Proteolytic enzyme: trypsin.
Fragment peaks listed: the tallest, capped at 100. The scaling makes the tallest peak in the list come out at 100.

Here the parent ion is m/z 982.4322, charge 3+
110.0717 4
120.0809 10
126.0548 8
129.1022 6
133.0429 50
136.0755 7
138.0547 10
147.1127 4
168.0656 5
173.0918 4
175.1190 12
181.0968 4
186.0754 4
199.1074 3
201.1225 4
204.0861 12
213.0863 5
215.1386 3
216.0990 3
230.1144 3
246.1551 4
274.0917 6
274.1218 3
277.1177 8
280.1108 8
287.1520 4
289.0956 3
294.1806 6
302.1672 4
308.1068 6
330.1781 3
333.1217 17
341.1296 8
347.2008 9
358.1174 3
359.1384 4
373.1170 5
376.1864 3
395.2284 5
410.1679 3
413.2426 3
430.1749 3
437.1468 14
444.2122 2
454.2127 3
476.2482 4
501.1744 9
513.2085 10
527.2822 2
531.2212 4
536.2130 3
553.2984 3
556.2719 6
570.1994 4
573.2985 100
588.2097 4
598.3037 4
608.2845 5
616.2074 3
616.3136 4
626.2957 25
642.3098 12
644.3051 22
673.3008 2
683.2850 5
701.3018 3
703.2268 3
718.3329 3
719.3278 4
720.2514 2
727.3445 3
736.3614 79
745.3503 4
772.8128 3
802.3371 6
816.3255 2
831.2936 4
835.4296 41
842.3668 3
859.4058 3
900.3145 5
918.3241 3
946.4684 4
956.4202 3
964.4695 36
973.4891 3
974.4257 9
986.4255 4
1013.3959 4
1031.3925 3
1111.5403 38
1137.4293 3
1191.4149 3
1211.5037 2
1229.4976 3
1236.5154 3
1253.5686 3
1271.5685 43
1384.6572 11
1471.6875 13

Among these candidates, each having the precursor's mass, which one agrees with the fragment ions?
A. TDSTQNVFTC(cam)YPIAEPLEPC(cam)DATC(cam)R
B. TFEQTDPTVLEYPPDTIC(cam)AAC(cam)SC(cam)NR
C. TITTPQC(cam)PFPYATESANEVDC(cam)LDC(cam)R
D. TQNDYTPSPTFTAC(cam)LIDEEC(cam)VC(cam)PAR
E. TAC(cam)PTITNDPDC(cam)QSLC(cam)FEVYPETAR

(E)
Per candidate, the matched b and y ions number 1 for A, 1 for B, 2 for C, 3 for D and 23 for E.

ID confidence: very high
Annotated peaks: 573.2985 is y5, 736.3614 is y6, 133.0429 is immonium C(cam), 1271.5685 is y10, 835.4296 is y7, 1111.5403 is y9, 964.4695 is y8, 626.2957 is b6-H2O, 644.3051 is b6, 333.1217 is b3, 437.1468 is internal C(cam)FE, 1471.6875 is y12, 642.3098 is internal PTITND, 175.1190 is y1, 1384.6572 is y11, 120.0809 is immonium F, 513.2085 is b5-H2O, 347.2008 is y3, 974.4257 is b9, 501.1744 is internal PDC(cam)Q, 280.1108 is internal C(cam)F-CO, 341.1296 is internal C(cam)PT-H2O, 277.1177 is internal FE, 136.0755 is immonium Y, 308.1068 is internal C(cam)F, 556.2719 is y9^2, 373.1170 is internal PDC(cam), 213.0863 is internal DP, 531.2212 is b5, 359.1384 is internal C(cam)PT, 201.1225 is internal SL, 181.0968 is internal PT-H2O, 719.3278 is y6-NH3, 616.3136 is a6, 287.1520 is y5^2, 588.2097 is internal PDC(cam)QS, 986.4255 is y16^2, 946.4684 is y8-H2O, 173.0918 is b2, 476.2482 is y4, 745.3503 is b7, 246.1551 is y2, 376.1864 is internal FEV, 199.1074 is internal PT, 1253.5686 is y10-H2O, 289.0956 is internal C(cam)Q, 727.3445 is b7-H2O, 215.1386 is internal TI, 956.4202 is b9-H2O, 859.4058 is b8, 274.1218 is internal LC(cam), 536.2130 is internal C(cam)FEV, 842.3668 is b8-NH3, 430.1749 is b4, 230.1144 is y4-NH3^2, 216.0990 is internal TN, 330.1781 is y3-NH3, 527.2822 is internal PTITN